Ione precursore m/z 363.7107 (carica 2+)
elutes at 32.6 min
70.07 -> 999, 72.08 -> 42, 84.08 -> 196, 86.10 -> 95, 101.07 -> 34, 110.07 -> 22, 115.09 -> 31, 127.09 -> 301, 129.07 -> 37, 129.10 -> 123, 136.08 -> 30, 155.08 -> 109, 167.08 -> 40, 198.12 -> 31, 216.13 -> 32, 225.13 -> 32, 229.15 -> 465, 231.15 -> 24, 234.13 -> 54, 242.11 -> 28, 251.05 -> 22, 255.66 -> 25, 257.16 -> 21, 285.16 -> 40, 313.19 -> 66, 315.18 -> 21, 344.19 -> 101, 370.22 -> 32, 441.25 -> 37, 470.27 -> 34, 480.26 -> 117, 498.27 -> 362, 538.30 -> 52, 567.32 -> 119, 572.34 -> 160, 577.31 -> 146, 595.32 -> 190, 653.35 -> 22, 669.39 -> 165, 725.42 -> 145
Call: GPSKGAPL
Match confidence: likely
Other possibilities: KSPGQPI - long shot
The evidence is split between these peptides.
Observed mass: 725.407 Da
Ions assigned (best match):
70.07,imm. P
229.15,y2+
498.27,b6+
127.09,a2+
84.08,imm. K-NH3
595.32,b7+
669.39,y7+
572.34,y6+
577.31,b7-H2O+
567.32,a7+
480.26,b6-H2O+
155.08,b2+
344.19,internal-SKGA
86.10,imm. L/I
313.19,internal-PSK
538.30,internal-PSKGAP
441.25,internal-PSKGA
129.07,internal-GA
101.07,internal-GA-CO
470.27,a6+
216.13,internal-SK
198.12,internal-SK-H2O
242.11,b3+
257.16,internal-KGA

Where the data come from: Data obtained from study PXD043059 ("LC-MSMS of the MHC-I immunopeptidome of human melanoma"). Taxonomy: Homo sapiens. Measurement was carried out with no protease digestion. The experiment used orbitrap as its mass spectrometer.